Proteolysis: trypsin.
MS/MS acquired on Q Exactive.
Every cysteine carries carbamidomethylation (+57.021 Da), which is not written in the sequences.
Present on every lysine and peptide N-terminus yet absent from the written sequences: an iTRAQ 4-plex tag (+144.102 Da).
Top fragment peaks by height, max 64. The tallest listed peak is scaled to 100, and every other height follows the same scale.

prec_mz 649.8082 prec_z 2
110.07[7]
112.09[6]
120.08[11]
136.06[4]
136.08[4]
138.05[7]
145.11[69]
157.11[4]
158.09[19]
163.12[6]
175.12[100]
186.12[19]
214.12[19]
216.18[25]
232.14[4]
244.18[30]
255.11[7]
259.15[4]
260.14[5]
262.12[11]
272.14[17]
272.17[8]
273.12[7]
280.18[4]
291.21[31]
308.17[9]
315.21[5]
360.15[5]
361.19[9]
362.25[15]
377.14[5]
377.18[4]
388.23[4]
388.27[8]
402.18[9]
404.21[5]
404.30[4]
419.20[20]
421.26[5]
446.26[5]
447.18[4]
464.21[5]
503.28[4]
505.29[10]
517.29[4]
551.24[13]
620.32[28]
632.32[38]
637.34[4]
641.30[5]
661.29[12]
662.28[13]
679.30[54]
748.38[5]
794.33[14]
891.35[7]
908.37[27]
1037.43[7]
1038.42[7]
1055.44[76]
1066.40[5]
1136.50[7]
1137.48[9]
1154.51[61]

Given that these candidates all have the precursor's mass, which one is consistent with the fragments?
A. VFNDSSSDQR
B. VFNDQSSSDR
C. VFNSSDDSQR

B, sequence VFNDQSSSDR. b and y ions matched in the spectrum: 8 for A, 12 for B and 6 for C.

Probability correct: 99%
Marked peaks:
ion	m/z
y1	175.12
y3	377.18
y4	464.21
y5	551.24
y6	679.30
y7	794.33
y8	908.37
y9	1055.44
b1	244.18
b3	505.29
b4	620.32
b5	748.38
y1-H2O	157.11
y1-NH3	158.09
y2-H2O	272.14
y2-NH3	273.12
y3-NH3	360.15
y4-NH3	447.18
y6-H2O	661.29
y6-NH3	662.28
y8-NH3	891.35
y9-H2O	1037.43
y9-NH3	1038.42
a1	216.18
precursor-NH3++	641.30
int FN	262.12
int FND	377.14
R-NH3 immonium	112.09
F immonium	120.08
cleaved tag	145.11